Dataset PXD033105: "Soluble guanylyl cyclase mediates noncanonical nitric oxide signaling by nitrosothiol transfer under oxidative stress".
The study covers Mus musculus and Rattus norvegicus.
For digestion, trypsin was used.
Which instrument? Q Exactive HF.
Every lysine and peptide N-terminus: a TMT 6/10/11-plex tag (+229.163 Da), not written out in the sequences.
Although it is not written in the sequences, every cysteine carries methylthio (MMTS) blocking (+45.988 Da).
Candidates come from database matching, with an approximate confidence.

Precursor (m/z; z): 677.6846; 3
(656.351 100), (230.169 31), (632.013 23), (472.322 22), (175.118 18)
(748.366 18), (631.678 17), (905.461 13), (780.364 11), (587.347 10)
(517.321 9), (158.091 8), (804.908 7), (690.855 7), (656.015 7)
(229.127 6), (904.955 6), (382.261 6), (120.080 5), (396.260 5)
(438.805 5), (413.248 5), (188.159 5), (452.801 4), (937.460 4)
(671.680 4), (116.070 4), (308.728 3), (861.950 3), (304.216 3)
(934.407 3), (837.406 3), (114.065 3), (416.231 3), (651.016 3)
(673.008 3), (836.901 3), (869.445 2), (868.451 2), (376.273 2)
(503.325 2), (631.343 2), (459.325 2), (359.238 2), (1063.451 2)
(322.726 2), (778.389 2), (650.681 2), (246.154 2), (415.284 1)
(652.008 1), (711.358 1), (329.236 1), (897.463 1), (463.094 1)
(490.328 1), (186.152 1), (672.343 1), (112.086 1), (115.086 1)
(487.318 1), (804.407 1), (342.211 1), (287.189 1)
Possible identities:
  GKFLEM(+15.99)CDDLLAR: confident
Chemical formula: C82[13C]8H149N19[15N]2O25S3 | Error: -4.2 ppm | Explained intensity: 59% | Bonds covered: 10 of 12 | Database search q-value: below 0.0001 | Precursor neutral mass: 2030.032 Da | Order not shown by the fragments: M6-D8
What each peak is: y1 = 175.12; y2 = 246.15; y3 = 359.24; y4 = 472.32; y5 = 587.35; b1 = 287.19; b2²⁺ = 322.73; b3²⁺ = 396.26; b4²⁺ = 452.80; b5²⁺ = 517.32; b9²⁺ = 780.36; b10²⁺ = 836.90; y1-NH3 = 158.09; y2-NH3 = 229.13; y3-NH3 = 342.21; y8-CH4SO = 934.41; y9-CH4SO = 1063.45; precursor-CH4SO³⁺ = 656.35; precursor-H2O³⁺ = 671.68; Imm-R-NH3 = 112.09; Imm-F = 120.08; whole tag = 230.17; b10²⁺ M+1 = 837.41